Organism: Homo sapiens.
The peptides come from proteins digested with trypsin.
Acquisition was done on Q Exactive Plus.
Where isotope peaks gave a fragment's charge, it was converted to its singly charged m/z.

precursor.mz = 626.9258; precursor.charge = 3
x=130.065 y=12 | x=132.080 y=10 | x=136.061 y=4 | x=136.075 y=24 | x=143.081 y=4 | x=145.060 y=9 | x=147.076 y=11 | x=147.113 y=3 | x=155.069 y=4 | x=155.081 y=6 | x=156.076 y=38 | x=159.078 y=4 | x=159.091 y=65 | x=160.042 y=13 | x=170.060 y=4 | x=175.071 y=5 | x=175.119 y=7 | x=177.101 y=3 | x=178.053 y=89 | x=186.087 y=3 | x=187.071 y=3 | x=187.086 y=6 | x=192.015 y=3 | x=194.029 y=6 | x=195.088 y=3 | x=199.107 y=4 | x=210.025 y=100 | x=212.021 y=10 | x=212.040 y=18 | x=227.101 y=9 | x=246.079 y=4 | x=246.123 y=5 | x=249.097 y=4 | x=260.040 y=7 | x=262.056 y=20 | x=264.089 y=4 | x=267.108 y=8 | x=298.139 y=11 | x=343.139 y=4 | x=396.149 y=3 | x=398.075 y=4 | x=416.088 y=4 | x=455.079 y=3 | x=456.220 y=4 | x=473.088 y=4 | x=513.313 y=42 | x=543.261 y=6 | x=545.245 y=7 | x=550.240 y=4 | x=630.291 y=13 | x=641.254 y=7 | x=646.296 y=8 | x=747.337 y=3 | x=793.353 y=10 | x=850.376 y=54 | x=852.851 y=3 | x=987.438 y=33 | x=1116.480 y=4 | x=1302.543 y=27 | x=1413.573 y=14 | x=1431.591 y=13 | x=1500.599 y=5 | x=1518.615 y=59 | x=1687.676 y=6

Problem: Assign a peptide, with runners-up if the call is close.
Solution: SSWSEGEEHGYSSGHSR
Reliability: high, 99%

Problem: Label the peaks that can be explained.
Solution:
- 136.08: Imm-Y
- 145.06: int. SG
- 147.08: a2
- 159.08: int. EG-CO
- 159.09: Imm-W
- 175.07: b2
- 175.12: y1
- 187.07: int. EG
- 195.09: int. HG
- 249.10: int. EH-H2O
- 267.11: int. EH
- 343.14: b3-H2O
- 396.15: int. EEH
- 543.26: y5
- 630.29: y6
- 793.35: y7
- 850.38: y8
- 852.85: y15²⁺
- 987.44: y9
- 1116.48: y10
- 1302.54: y12
- 1413.57: y13-H2O
- 1431.59: y13
- 1500.60: y14-H2O
- 1518.62: y14
- 1687.68: y15-NH3

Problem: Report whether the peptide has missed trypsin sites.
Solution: No missed cleavages.

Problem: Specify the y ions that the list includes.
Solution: y1, y5, y6, y7, y8, y9, y10, y12, y13, y14 and y15.